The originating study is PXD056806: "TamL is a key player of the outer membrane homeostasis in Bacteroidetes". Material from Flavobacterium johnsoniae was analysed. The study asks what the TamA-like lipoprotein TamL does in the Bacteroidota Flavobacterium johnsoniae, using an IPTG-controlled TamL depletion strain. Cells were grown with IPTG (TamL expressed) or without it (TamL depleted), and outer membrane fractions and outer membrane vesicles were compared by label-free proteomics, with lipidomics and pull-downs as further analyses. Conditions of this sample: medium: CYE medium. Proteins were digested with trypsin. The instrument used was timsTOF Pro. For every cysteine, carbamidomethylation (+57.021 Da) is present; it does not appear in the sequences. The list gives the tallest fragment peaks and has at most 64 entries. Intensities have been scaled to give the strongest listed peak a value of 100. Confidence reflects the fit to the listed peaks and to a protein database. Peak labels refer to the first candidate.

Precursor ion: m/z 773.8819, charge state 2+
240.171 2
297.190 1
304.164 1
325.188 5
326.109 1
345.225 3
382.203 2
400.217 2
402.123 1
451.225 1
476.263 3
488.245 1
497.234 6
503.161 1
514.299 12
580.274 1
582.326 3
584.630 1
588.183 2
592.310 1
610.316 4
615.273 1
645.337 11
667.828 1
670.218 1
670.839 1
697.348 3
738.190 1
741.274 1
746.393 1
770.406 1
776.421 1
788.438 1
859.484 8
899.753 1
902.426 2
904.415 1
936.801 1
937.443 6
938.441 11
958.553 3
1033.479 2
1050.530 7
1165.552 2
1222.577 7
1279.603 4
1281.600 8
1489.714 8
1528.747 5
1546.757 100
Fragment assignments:
* 304.164 = y2
* 514.299 = y4
* 645.337 = y5
* 937.443 = y7
* 1050.530 = y8
* 1165.552 = y9
* 1222.577 = y10
* 1279.603 = y11
* 1489.714 = y13
* 325.188 = b4
* 382.203 = b5
* 497.234 = b6
* 610.316 = b7
* 902.426 = b9
* 1033.479 = b10
* 400.217 = y3-NH3
* 592.310 = b7-H2O
* 240.171 = a3
* 297.190 = a4
* 582.326 = a7
* 1546.757 = precursor
Peptide matches:
* GPIGGDLYEMPLER (prob. 99%)
PTMs: none | Chemical formula: C68H107N17O22S | Calculated mass: 1545.7497 Da | Mass error: -0.3 ppm | Matched intensity: 73% | Measured neutral mass: 1545.749 Da
Likely co-fragmented peptide: GDDEGNVAAQLMGIR, 2+, precursor 773.36. Ions: y3 345.225, y4 476.263, y8 859.484, y9 958.553